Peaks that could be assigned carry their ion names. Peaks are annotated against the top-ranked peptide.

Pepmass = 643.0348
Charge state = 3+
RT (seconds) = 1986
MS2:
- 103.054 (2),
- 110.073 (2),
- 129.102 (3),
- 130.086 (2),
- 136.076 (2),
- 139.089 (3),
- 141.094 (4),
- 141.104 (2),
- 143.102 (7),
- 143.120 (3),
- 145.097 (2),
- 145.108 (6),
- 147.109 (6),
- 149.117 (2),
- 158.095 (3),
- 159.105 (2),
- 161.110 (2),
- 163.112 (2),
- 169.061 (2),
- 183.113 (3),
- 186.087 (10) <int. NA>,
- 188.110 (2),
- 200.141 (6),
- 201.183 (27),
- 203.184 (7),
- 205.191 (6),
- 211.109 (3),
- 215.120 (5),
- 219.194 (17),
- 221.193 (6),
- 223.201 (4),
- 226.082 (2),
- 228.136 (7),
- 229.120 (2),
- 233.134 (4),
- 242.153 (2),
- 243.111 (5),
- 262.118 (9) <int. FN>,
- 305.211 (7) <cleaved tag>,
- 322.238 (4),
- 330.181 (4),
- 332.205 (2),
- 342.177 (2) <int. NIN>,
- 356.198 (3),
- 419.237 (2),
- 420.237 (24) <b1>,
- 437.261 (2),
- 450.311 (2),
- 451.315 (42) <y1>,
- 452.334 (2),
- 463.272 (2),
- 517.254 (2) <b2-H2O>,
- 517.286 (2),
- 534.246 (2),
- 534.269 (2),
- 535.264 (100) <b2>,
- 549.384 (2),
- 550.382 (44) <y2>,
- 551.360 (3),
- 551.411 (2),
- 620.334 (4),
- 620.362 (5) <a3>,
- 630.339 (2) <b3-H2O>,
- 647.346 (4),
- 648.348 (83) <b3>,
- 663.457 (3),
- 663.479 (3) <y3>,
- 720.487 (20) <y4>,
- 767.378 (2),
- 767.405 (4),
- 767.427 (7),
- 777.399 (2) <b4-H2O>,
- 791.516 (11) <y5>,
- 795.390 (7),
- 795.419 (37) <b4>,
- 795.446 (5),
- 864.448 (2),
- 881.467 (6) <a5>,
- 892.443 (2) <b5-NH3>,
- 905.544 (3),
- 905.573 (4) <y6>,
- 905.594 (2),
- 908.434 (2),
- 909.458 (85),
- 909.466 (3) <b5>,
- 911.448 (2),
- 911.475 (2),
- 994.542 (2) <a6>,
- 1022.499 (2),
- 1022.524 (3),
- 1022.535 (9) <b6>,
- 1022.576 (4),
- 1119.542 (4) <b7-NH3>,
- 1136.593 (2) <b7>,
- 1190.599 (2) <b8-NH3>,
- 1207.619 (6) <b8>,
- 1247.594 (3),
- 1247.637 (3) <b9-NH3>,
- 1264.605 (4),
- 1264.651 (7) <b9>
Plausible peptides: {"[iTRAQ8plex]-DDLFNINAGIVK[iTRAQ8plex]": "confident"}
Modifications: an iTRAQ 8-plex tag on the N-terminus and an iTRAQ 8-plex tag on K12 | Monoisotopic mass: 1926.1036 Da | Precursor mass error: -10.9 ppm | Explained intensity: 56% | Cleavages seen: 11 of 11 | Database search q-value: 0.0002

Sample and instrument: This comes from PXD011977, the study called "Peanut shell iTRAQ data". Organism(s): Arachis hypogaea. Experimental condition: run type: fraction series; material: shell; extract: high-pH reversed-phase peptide fraction; itraq channels: mixed treatment conditions. The sample was digested using trypsin. Instrument: TripleTOF 5600.